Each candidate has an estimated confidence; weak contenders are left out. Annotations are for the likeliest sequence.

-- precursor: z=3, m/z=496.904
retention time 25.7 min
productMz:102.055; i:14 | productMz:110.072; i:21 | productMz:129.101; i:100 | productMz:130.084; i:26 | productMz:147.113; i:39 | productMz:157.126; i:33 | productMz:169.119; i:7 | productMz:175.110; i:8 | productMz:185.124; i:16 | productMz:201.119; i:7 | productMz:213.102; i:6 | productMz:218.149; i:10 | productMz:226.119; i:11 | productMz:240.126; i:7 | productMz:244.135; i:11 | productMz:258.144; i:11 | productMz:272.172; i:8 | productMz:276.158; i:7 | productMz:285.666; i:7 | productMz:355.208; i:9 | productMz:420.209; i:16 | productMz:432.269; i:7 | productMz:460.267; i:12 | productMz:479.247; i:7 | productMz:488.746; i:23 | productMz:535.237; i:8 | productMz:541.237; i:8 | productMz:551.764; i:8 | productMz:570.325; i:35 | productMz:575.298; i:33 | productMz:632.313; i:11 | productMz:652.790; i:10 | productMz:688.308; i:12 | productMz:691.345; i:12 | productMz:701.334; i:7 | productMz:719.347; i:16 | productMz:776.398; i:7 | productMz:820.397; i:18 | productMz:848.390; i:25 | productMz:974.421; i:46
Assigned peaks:
147.113,y1
218.149,y2
355.208,y3
974.421,y8
551.764,y9^2
652.790,y11^2
688.308,y12^2
258.144,b5^2
129.101,y1-H2O
102.055,E immonium
110.072,H immonium
Best hit: LASDKPDDYEHAK, near certain, 99%
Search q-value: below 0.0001; Protein's organism: Gallus gallus; Stretches of unproven order: S3-D4, P6-E10

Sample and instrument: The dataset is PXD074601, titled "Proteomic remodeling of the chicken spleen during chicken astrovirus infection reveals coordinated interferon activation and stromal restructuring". Species sampled: Gallus gallus. The sample: strain: specific-pathogen-free White Leghorn; material: spleen; time: 4 days post-infection. The sample was digested using trypsin. Instrument | Q Exactive.